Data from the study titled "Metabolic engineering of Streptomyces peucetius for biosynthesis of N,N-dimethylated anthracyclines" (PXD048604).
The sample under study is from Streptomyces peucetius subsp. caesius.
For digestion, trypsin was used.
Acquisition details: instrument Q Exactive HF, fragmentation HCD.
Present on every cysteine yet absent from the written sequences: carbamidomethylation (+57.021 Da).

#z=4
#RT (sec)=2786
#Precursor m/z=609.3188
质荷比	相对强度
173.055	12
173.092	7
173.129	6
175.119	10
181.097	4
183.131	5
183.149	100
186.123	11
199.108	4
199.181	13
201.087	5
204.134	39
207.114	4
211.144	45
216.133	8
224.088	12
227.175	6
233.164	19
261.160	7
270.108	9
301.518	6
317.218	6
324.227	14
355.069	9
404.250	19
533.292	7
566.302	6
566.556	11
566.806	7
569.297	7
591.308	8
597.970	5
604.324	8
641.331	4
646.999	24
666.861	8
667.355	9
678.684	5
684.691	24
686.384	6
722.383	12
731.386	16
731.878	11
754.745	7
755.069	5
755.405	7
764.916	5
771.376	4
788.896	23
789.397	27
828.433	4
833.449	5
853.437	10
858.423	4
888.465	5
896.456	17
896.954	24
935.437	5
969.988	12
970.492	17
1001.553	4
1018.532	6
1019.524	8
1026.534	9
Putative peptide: GDPILFSKDEGIRAETTAESLGK
Posterior probability: 0.99
Lower-ranked matches: none in contention
Mods: none | Chemical formula: C105H172N28O38 | Error: +3.0 ppm | Explained intensity: 49% | Neutral mass: 2433.246 Da
Interpreted peaks:
- 204.134: y2
- 789.397: y8-NH3
- 896.954: y17^2+i
- 646.999: y18^3
- 684.691: y19^3
- 788.896: y15^2
- 404.250: y4
- 896.456: y17^2
- 970.492: y18^2+i
- 731.386: y14^2
- 324.227: internal PIL
- 722.383: y20^3
- 173.055: b2
- 969.988: y18^2
- 186.123: y2-H2O
- 566.556: y21^4+i
- 1026.534: y19^2
- 270.108: b3
- 604.324: y6
- 666.861: y13^2
- 533.292: y5
- 754.745: y21^3
- 566.806: y21^4+2i
- 317.218: y3
- 566.302: y21^4
- 597.970: y17^3